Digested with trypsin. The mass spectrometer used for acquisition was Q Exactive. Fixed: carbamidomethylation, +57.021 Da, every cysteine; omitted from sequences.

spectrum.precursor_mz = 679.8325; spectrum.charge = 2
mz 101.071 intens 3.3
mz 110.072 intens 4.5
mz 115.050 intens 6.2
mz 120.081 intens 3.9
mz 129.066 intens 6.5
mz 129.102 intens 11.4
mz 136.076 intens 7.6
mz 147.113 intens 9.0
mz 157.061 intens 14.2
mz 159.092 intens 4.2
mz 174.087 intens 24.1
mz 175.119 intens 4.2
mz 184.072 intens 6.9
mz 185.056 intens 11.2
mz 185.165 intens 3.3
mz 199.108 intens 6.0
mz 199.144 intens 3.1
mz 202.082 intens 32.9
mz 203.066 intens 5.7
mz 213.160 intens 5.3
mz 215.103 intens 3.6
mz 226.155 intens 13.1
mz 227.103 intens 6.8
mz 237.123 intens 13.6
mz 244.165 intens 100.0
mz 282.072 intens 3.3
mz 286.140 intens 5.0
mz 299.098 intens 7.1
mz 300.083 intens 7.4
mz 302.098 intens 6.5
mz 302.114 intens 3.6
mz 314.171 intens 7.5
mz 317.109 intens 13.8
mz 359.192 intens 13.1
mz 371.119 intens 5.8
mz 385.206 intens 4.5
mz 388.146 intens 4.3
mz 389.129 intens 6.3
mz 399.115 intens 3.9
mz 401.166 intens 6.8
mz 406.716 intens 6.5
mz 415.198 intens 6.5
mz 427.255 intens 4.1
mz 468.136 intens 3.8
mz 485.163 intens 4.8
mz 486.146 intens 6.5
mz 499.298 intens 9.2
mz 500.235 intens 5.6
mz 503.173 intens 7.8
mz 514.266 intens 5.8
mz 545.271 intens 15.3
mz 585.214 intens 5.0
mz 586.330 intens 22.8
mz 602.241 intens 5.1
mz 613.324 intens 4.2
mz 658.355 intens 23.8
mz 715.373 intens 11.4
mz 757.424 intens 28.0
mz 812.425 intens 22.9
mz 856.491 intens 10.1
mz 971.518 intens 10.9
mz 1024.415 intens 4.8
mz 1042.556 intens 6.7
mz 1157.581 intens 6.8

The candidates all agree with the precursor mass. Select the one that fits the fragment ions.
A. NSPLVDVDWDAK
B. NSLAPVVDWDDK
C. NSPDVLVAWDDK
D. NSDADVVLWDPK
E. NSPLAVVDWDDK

Choice D (NSDADVVLWDPK). Counting the matched b and y ions gives 3 for A, 3 for B, 3 for C, 15 for D and 3 for E.

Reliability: 99%
Fragment ions:
y1-H2O: 129.102
y1: 147.113
imm(W): 159.092
a2: 174.087
b2-H2O: 184.072
b2-NH3: 185.056
int VL-CO: 185.165
int VV: 199.144
b2: 202.082
int SD: 203.066
int VL: 213.160
int DV: 215.103
y2-H2O: 226.155
y2: 244.165
int ADV: 286.140
b3-H2O: 299.098
b3-NH3: 300.083
int DAD: 302.098
int WD: 302.114
int DVV: 314.171
b3: 317.109
y3: 359.192
b4-NH3: 371.119
int ADVV: 385.206
b4: 388.146
int SDAD: 389.129
int DADV: 401.166
int LWD: 415.198
int DVVL: 427.255
b5-H2O: 485.163
b5-NH3: 486.146
b5: 503.173
int VLWD: 514.266
y4: 545.271
b6-NH3: 585.214
b6: 602.241
y5: 658.355
y6: 757.424
y7: 856.491
y8: 971.518
y9: 1042.556
y10: 1157.581
Probably mixed in: TYFSHWSDLSPESPQVR (3+, m/z 679.32): y1 175.119, y4 499.298, y5 586.330, y6 715.373, y7 812.425, b8 1024.415